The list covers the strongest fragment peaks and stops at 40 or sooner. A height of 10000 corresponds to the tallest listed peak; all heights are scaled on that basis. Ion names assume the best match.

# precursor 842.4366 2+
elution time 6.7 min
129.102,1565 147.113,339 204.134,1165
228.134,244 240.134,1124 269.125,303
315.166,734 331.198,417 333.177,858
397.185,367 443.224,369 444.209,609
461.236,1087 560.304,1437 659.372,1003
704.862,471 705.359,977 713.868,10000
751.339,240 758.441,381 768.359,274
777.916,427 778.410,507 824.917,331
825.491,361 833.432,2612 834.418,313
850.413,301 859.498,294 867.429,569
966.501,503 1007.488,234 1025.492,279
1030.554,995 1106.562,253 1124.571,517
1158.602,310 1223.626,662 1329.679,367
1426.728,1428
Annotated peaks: 713.868 is y14 2+, 833.432 is precursor-H2O 2+, 129.102 is y1-H2O, 560.304 is y5, 1426.728 is y14, 204.134 is y2, 240.134 is b2-H2O, 461.236 is y4, 659.372 is y6, 1030.554 is y10, 705.359 is y14-NH3 2+, 333.177 is y3, 315.166 is y3-H2O, 444.209 is y4-NH3, 1124.571 is b11, 778.410 is y15 2+ isotope, 704.862 is y14-H2O 2+, 777.916 is y15 2+, 758.441 is y7, 443.224 is y4-H2O, 397.185 is PGNQ internal, 1329.679 is y13, 147.113 is y1, 1158.602 is y11, 269.125 is PGN internal, 1106.562 is b11-H2O, 228.134 is VQ internal, 1007.488 is b10-H2O
Rank 1: EKPGNQGNTVVVQEGK 98%
Mods: none
Elemental formula: C70H118N22O26
Monoisotopic mass: 1682.8588 Da
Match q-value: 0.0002

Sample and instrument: The digesting enzyme was trypsin. The technique used to fragment the peptides was HCD.